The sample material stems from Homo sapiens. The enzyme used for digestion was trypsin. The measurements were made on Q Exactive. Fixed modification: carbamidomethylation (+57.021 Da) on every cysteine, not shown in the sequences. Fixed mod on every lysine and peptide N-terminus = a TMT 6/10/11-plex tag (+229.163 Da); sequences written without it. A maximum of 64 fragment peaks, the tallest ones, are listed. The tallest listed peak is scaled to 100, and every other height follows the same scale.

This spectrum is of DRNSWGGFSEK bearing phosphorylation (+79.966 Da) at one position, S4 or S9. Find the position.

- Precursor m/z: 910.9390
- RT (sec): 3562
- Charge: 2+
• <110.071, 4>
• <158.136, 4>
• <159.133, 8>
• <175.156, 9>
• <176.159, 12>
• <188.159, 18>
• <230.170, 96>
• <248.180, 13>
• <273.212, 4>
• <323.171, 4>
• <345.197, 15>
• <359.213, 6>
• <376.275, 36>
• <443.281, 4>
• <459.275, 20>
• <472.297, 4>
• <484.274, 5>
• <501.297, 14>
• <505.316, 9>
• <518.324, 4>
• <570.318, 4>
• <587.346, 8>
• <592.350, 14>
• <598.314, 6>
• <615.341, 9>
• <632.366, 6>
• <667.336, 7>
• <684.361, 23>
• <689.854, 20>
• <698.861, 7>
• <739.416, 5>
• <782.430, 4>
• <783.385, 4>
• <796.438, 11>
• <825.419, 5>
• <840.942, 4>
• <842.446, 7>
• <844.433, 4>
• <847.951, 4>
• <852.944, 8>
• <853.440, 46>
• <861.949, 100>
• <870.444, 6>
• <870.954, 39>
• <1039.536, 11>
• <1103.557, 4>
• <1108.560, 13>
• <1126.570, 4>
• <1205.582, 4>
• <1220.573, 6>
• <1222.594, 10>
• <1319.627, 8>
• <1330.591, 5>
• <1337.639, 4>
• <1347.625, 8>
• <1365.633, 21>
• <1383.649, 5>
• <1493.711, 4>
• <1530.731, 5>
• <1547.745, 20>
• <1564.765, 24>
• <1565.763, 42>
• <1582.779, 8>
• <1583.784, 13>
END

y_3 at 592.350, y_5 at 796.438 and y_7 at 1039.536 will fit S4 but will not fit S9. Modified at S4: DRNS[Phospho]WGGFSEK.

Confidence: very high, 99%
Matched peaks:
mz,ion
861.949,precursor-H3PO4 2+
230.170,cleaved tag
376.275,y_1
684.361,b_4-H3PO4
689.854,y_10-H3PO4 2+
345.197,b_1
501.297,b_2
592.350,y_3
1108.560,y_8-H3PO4
1039.536,y_7
796.438,y_5
1222.594,y_9-H3PO4
505.316,y_2
615.341,b_3
1347.625,b_10-H3PO4
587.346,a_3
870.444,b_5-H3PO4
598.314,b_3-NH3
739.416,y_4
484.274,b_2-NH3